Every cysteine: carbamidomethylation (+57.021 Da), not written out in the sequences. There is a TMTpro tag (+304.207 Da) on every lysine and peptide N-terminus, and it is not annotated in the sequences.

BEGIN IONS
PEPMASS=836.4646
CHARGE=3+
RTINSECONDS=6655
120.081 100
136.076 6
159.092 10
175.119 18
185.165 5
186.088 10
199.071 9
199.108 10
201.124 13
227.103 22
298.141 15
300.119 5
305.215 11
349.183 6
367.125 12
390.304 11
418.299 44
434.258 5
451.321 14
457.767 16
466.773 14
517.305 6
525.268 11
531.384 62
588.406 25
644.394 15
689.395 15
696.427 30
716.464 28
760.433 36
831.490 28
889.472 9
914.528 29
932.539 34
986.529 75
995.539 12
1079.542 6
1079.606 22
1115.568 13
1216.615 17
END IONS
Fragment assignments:
* 175.119 = y1+ +R
* 349.183 = y3+ +SS
* 689.395 = y7+
* 760.433 = y8+ +A
* 889.472 = y9+ +E
* 986.529 = y10+ +P
* 1115.568 = y11+ +E
* 1216.615 = y12+ +T
* 418.299 = b1+ +L
* 531.384 = b2+ +L
* 588.406 = b3+ +G
* 716.464 = b4+ +Q
* 831.490 = b5+ +D
* 932.539 = b6+ +T
* 1079.606 = b7+ +F
* 914.528 = b6-H2O+
* 390.304 = a1+
* 186.088 = internal GQ
* 199.108 = internal EP-CO
* 201.124 = internal VT
* 227.103 = internal EP
* 298.141 = internal PEA
* 525.268 = internal PEAGGL
* 120.081 = immonium F
* 305.215 = intact tag
Best hit: LLGQDTFLVTEPEAGGLLSSR (confidence 99%)
Precursor mass error: +4.6 ppm
Matched intensity: 80%
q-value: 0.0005
Measured neutral mass: 2506.372 Da
Order not fixed by the main ion series: L8-V9, G15-L18

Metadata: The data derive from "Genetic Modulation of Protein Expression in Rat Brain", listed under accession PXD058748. The specimen is from Rattus norvegicus. Sample details: material: whole brain. Enzyme used for proteolysis: trypsin. Instrument: Orbitrap Fusion (fragmentation by HCD).